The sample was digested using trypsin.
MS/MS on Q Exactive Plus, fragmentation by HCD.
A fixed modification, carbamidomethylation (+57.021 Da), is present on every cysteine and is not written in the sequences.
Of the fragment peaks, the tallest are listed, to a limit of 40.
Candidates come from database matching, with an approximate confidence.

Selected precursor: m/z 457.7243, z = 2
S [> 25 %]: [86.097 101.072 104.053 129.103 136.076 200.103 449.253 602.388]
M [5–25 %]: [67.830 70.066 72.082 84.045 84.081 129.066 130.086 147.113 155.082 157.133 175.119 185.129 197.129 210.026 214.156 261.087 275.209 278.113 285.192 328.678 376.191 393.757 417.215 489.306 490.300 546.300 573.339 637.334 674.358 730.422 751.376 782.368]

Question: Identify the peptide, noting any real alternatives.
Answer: YNM(ox)TTIR (prob. 0.99)

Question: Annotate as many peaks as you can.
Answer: 175.119: y1, 490.300: y4, 637.334: y5, 751.376: y6, 376.191: y6++, 278.113: b2, 573.339: y5-CH4SO, 261.087: b2-NH3, 86.097: immonium L/I, 104.053: immonium M, 136.076: immonium Y

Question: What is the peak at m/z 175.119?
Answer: At m/z 175.119 the ion is y1, which denotes the last residue (R), charge 1+.